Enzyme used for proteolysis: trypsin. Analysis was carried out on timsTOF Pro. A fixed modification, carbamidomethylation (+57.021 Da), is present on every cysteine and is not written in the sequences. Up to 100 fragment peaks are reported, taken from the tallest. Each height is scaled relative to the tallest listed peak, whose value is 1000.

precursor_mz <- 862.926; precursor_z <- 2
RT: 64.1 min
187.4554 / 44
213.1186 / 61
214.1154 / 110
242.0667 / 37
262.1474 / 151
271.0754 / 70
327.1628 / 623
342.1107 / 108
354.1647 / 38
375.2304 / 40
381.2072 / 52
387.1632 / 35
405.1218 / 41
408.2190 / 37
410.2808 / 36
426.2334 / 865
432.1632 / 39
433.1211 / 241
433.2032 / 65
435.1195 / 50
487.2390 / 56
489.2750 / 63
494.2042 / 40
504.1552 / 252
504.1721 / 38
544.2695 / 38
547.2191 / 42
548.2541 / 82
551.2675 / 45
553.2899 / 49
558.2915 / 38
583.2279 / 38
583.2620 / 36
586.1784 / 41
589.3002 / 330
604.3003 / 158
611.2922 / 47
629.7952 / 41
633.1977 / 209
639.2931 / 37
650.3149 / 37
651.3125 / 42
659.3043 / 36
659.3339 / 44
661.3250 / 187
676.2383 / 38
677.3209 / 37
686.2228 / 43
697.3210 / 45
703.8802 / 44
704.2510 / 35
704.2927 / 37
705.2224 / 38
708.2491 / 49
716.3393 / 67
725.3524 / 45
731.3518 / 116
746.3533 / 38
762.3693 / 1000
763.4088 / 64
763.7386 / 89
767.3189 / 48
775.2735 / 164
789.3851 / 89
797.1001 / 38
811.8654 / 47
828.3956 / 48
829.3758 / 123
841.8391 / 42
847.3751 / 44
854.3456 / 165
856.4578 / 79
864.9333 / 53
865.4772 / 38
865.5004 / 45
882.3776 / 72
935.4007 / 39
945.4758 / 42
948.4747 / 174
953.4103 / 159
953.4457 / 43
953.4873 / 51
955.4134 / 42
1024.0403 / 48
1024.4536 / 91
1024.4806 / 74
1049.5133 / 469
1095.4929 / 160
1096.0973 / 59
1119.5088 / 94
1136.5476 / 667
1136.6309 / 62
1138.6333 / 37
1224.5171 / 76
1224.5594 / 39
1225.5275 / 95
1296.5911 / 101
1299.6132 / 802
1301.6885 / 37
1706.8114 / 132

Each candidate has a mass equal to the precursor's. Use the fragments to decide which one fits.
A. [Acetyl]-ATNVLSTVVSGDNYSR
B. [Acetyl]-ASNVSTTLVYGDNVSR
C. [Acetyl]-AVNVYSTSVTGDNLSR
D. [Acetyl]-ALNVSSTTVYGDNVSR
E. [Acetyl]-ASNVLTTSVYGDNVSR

It's C: [Acetyl]-AVNVYSTSVTGDNLSR. b and y ions that find a matching peak: 1 for A, 1 for B, 14 for C, 1 for D and 1 for E.

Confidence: 99%
Fragment matches: 213.1186 [b2] | 214.1154 [int(VN)] | 262.1474 [y2] | 327.1628 [b3] | 375.2304 [y3] | 408.2190 [b4-H2O] | 426.2334 [b4] | 489.2750 [y4] | 589.3002 [b5] | 604.3003 [y5] | 650.3149 [y12²⁺] | 659.3043 [b6-NH3] | 661.3250 [y6] | 762.3693 [y7] | 847.3751 [b8-NH3] | 945.4758 [b9-H2O] | 948.4747 [y9] | 1049.5133 [y10] | 1119.5088 [y11-NH3] | 1136.5476 [y11] | 1299.6132 [y12]